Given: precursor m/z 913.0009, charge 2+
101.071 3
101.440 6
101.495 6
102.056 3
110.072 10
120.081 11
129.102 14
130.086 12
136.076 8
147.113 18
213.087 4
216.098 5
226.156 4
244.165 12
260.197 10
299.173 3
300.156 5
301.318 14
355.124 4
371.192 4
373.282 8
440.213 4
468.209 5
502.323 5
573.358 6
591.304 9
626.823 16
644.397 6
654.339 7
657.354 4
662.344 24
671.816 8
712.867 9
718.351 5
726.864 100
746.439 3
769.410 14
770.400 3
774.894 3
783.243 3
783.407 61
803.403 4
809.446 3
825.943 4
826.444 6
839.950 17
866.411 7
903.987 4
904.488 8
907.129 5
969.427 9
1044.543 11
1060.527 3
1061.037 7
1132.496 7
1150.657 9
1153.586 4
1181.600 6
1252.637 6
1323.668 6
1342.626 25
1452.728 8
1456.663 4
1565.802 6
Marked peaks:
| m/z | ion |
|---|---|
| 147.113 | y1 |
| 260.197 | y2 |
| 373.282 | y3 |
| 502.323 | y4 |
| 573.358 | y5 |
| 644.397 | y6 |
| 746.439 | y13++ |
| 803.403 | b7 |
| 1044.543 | b9 |
| 1181.600 | b10 |
| 591.304 | b10++ |
| 1252.637 | b11 |
| 626.823 | b11++ |
| 1323.668 | b12 |
| 662.344 | b12++ |
| 1452.728 | b13 |
| 726.864 | b13++ |
| 1565.802 | b14 |
| 783.407 | b14++ |
| 839.950 | b15++ |
| 129.102 | y1-H2O |
| 130.086 | y1-NH3 |
| 718.351 | b13-NH3++ |
| 774.894 | b14-NH3++ |
| 903.987 | prec-H2O++ |
| 904.488 | prec-NH3++ |
| 101.071 | imm. Q |
| 102.056 | imm. E |
| 110.072 | imm. H |
| 120.081 | imm. F |
Suggested sequence: FGEEIARLQHAAELIK
Estimated confidence: 99%
Molecular formula: C82H133N23O24
Monoisotopic mass: 1823.9894 Da
Cleavages seen: 9 of 15
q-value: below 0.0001
Source protein: Programmed cell death 6-interacting protein (Pdcd6ip, Q9WU78)
Organism: Mus musculus
Neutral mass: 1823.987 Da
Order taken from the database: F1-E3, E4-R7, L8-Q9

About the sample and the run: Species of origin: Mus musculus. Conditions of this sample: strain: C57BL/10J; extract: SDS lysate, MED FASP LysC and trypsin digest. Enzyme: trypsin. Acquisition details: instrument Q Exactive HF, fragmentation HCD.